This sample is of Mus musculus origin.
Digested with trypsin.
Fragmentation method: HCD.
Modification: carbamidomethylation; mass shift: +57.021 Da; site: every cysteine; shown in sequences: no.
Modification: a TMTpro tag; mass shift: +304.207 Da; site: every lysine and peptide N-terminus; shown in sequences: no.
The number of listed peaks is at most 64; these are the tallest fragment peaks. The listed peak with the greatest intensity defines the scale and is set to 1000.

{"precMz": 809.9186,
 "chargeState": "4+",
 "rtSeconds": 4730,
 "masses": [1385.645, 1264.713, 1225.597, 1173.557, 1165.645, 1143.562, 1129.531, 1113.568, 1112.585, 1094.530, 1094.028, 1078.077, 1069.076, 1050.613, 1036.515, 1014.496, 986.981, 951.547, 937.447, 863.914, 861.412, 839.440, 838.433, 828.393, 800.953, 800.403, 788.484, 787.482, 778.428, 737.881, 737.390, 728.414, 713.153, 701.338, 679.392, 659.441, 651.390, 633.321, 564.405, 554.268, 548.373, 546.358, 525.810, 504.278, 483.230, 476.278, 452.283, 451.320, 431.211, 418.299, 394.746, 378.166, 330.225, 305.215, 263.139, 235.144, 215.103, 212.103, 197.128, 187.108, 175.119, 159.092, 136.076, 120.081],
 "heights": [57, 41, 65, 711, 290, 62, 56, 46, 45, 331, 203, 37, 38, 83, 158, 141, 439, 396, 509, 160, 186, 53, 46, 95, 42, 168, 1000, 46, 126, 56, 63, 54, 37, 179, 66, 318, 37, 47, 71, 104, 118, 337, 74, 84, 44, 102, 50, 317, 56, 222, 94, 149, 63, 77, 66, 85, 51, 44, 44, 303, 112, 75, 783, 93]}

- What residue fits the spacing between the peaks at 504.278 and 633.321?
  The residue matching the gap of 129.043 is glutamate (E), residue mass 129.043.

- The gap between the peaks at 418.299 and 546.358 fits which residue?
  The residue matching the gap of 128.059 is glutamine (Q), residue mass 128.059.

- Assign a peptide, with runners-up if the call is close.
  LQLEYVDVVFANRPDPNTPMEETVR
Match confidence: confident, 99%

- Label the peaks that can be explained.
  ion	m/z
y1	175.119
y4	504.278
y5	633.321
y7	861.412
y7^2+	431.211
y10	1173.557
y12	1385.645
y14^2+	828.393
y15^2+	863.914
y16^2+	937.447
y17^2+	986.981
y18^2+	1036.515
y19^2+	1094.028
y20^2+	1143.562
b1	418.299
b2	546.358
b3	659.441
b4	788.484
b5	951.547
b6	1050.613
b7	1165.645
b8	1264.713
VD-CO internal	187.108
PN internal	212.103
VD internal	215.103
YV-CO internal	235.144
YV internal	263.139
YVD internal	378.166
NRPD internal	483.230
F immonium	120.081
Y immonium	136.076
intact tag	305.215
y19^2+ iso1	1094.530

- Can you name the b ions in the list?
  b1, b2, b3, b4, b5, b6, b7 and b8.

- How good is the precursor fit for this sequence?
  Theory gives m/z 809.9200; the error is then -1.7 ppm.

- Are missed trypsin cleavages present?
  None.